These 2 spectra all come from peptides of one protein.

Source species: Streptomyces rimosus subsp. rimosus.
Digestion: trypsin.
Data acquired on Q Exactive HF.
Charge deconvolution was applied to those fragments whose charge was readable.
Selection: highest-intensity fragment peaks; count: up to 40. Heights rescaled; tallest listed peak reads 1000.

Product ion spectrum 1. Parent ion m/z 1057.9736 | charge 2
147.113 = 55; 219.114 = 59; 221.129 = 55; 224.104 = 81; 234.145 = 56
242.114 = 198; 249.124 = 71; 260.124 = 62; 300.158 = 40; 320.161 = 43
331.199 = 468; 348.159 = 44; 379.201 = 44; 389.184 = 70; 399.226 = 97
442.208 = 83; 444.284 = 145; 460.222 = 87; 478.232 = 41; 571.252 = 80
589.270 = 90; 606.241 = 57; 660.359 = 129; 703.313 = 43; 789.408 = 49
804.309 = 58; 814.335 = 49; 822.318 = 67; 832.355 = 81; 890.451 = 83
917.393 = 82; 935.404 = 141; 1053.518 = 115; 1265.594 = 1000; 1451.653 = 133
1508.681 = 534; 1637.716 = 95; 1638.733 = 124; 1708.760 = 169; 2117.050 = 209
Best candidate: GTTFAEGGEPDYTESELPSK
Confidence: 99%
Fragment assignments: 147.113 [y1], 234.145 [y2], 331.199 [y3], 444.284 [y4], 660.359 [y6], 789.408 [y7], 890.451 [y8], 1053.518 [y9], 1265.594 [y11], 1451.653 [y13], 1508.681 [y14], 1637.716 [y15], 1708.760 [y16], 260.124 [b3], 478.232 [b5], 242.114 [b3-18], 389.184 [b4-18], 460.222 [b5-18], 589.270 [b6-18], 703.313 [b8-18], 832.355 [b9-18], 219.114 [internal FA], 221.129 [internal TF-28], 249.124 [internal TF], 320.161 [internal TFA], 348.159 [internal FAE], 606.241 [internal PDYTE], 1638.733 [y15 iso1]

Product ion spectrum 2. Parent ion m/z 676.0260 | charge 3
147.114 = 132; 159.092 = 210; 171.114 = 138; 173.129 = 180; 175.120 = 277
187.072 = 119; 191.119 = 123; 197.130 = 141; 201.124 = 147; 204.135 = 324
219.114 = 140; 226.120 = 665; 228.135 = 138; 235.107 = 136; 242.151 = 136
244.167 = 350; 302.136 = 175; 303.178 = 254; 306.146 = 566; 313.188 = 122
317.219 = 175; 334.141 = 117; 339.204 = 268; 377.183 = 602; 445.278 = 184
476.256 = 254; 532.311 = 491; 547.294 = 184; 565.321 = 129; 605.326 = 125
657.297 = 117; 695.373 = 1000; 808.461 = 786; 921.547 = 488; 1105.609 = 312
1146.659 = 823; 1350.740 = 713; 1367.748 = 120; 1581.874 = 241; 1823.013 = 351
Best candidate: AAYAVAFGEPQILYSGAIGK
Confidence: 99%
Fragment assignments: 147.114 [y1], 204.135 [y2], 317.219 [y3], 445.278 [y5], 532.311 [y6], 695.373 [y7], 808.461 [y8], 921.547 [y9], 1146.659 [y11], 306.146 [b3], 377.183 [b4], 476.256 [b5], 547.294 [b6], 565.321 [y11-17^2], 171.114 [internal AV], 187.072 [internal GE], 191.119 [internal AF-28], 219.114 [internal AF], 226.120 [internal PQ], 235.107 [internal AY], 242.151 [internal QI], 334.141 [internal FGE], 339.204 [internal PQI]

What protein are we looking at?
UPF0182 protein SRIMR7_13485 (SRIMR7_13485, A0ABY3YYN7).

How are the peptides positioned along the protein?
GTTFAEGGEPDYTESELPSK (432-451), AAYAVAFGEPQILYSGAIGK (509-528).

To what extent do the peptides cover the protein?
Coverage = 40/942 residues = 4%.